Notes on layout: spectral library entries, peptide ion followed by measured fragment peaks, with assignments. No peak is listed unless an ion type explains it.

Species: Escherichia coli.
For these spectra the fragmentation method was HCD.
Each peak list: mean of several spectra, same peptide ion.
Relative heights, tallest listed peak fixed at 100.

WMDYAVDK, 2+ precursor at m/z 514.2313
[
72.081 ... 33 (immonium V)
84.081 ... 20 (immonium K-17)
88.040 ... 4 (immonium D)
104.053 ... 8 (immonium M)
129.102 ... 25 (y(1)-18)
130.087 ... 17 (y(1)-17)
136.076 ... 27 (immonium Y)
143.118 ... 4 (int(AV-28))
147.113 ... 32 (y(1))
159.092 ... 100 (immonium W)
171.113 ... 4 (int(AV))
207.113 ... 3 (int(YA-28))
235.108 ... 26 (int(YA))
244.129 ... 6 (y(2)-18)
245.112 ... 5 (y(2)-17)
247.075 ... 5 (int(MD))
251.103 ... 7 (int(DY-28))
262.140 ... 46 (y(2))
279.098 ... 15 (int(DY))
286.140 ... 3 (int(AVD))
290.132 ... 16 (a(2))
318.127 ... 2 (b(2))
350.135 ... 25 (int(DYA))
361.208 ... 21 (y(3))
410.138 ... 12 (int(MDY))
432.245 ... 15 (y(4))
481.175 ... 12 (int(MDYA))
505.719 ... 8 (precursor-17^2)
595.309 ... 18 (y(5))
710.335 ... 29 (y(6))
841.376 ... 20 (y(7))
]
Match confidence: firm, 99%

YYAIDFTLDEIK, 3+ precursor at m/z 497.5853
[
120.081 ... 95 (immonium F)
129.102 ... 12 (y(1)-18)
130.086 ... 10 (y(1)-17)
136.076 ... 100 (immonium Y)
147.113 ... 22 (y(1))
157.134 ... 24 (int(AI-28))
185.129 ... 8 (int(AI))
187.144 ... 14 (int(TL-28))
197.128 ... 3 (int(TL-18))
207.113 ... 7 (int(YA-28))
215.139 ... 7 (int(TL))
217.081 ... 2 (int(DE-28))
221.128 ... 3 (int(FT-28))
235.108 ... 15 (int(YA))
242.186 ... 2 (y(2)-18)
245.076 ... 15 (int(DE))
249.123 ... 2 (int(FT))
260.197 ... 26 (y(2))
263.103 ... 4 (int(DF))
299.139 ... 51 (a(2))
300.153 ... 9 (int(AID))
309.179 ... 2 (y(5)^2)
327.134 ... 31 (b(2))
330.166 ... 5 (int(TLD))
346.140 ... 4 (int(DFT-18))
348.191 ... 2 (int(YAI))
364.150 ... 2 (int(DFT))
371.229 ... 10 (y(3)-18)
389.239 ... 8 (y(3))
398.171 ... 25 (b(3))
459.211 ... 7 (int(TLDE))
463.219 ... 5 (int(YAID))
471.244 ... 2 (int(LDEI))
483.260 ... 3 (a(4))
487.239 ... 1 (y(4)-17)
504.266 ... 40 (y(4))
511.254 ... 3 (b(4))
617.350 ... 42 (y(5))
626.281 ... 8 (b(5))
718.397 ... 19 (y(6))
847.456 ... 5 (y(7)-18)
865.458 ... 3 (y(7))
962.482 ... 10 (y(8)-18)
980.486 ... 4 (y(8))
]
Match confidence: firm, 99%

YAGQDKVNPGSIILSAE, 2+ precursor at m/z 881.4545
[
131.082 ... 10 (int(SA-28))
136.076 ... 46 (immonium Y)
148.061 ... 42 (y(1))
155.082 ... 8 (int(PG))
159.077 ... 20 (int(SA))
201.087 ... 4 (y(2)-18)
207.113 ... 25 (a(2))
219.097 ... 38 (y(2))
224.104 ... 24 (int(PGS-18))
235.107 ... 29 (b(2))
242.113 ... 11 (int(PGS))
258.145 ... 6 (int(GSI))
269.125 ... 16 (int(NPG))
292.130 ... 5 (b(3))
306.130 ... 17 (y(3))
355.197 ... 28 (int(PGSI))
419.213 ... 11 (y(4))
468.282 ... 16 (int(PGSII))
515.753 ... 19 (b(10)^2)
535.214 ... 11 (b(5))
550.263 ... 100 (b(11)-18^2)
559.269 ... 71 (b(11)^2)
606.806 ... 48 (b(12)-18^2)
615.807 ... 17 (b(12)^2)
663.315 ... 7 (b(6))
744.372 ... 12 (b(7)-18)
762.374 ... 24 (b(7))
876.424 ... 66 (b(8))
1099.517 ... 51 (b(11)-18)
1117.524 ... 48 (b(11))
1212.589 ... 14 (b(12)-18)
1230.607 ... 46 (b(12))
1343.692 ... 19 (b(13))
]
Match confidence: firm, 99%

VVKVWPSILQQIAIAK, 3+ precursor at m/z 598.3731
[
129.102 ... 93 (y(1)-18)
130.086 ... 19 (y(1)-17)
147.113 ... 35 (y(1))
159.092 ... 29 (immonium W)
171.149 ... 48 (a(2))
185.092 ... 12 (int(PS))
199.144 ... 22 (b(2))
200.139 ... 14 (y(2)-18)
218.150 ... 66 (y(2))
257.124 ... 16 (int(QQ))
280.165 ... 13 (int(PSI-18))
286.155 ... 14 (int(VW))
298.176 ... 15 (int(PSI))
313.185 ... 19 (int(QIA))
327.239 ... 13 (b(3))
331.234 ... 34 (y(3))
355.231 ... 12 (int(ILQ))
389.734 ... 10 (b(7)-18^2)
402.271 ... 58 (y(4))
414.250 ... 16 (int(KVW))
441.241 ... 16 (int(QQIA))
446.276 ... 10 (b(8)-18^2)
513.320 ... 11 (int(VKVW))
515.356 ... 49 (y(5))
584.394 ... 11 (a(5))
612.388 ... 44 (b(5))
626.390 ... 29 (y(6)-17)
643.414 ... 78 (y(6))
754.447 ... 62 (y(7)-17)
771.472 ... 100 (y(7))
778.461 ... 54 (b(7)-18)
796.472 ... 48 (b(7))
881.565 ... 10 (a(8))
884.556 ... 81 (y(8))
891.546 ... 16 (b(8)-18)
909.556 ... 57 (b(8))
997.643 ... 11 (y(9))
1181.726 ... 9 (y(11))
]
Match confidence: firm, 99%

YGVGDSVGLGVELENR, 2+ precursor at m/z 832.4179
[
136.076 ... 38 (immonium Y)
175.120 ... 28 (y(1))
221.093 ... 32 (b(2))
228.135 ... 7 (int(GLG))
272.127 ... 8 (int(VGD))
289.162 ... 18 (y(2))
320.161 ... 6 (b(3))
329.146 ... 8 (int(GVGD))
418.205 ... 8 (y(3))
492.207 ... 11 (b(5))
531.290 ... 15 (y(4))
660.329 ... 19 (y(5))
759.398 ... 9 (y(6))
816.423 ... 61 (y(7))
929.506 ... 17 (y(8))
986.529 ... 100 (y(9))
1085.598 ... 21 (y(10))
1172.630 ... 27 (y(11))
1287.654 ... 10 (y(12))
1344.678 ... 27 (y(13))
]
Match confidence: firm, 99%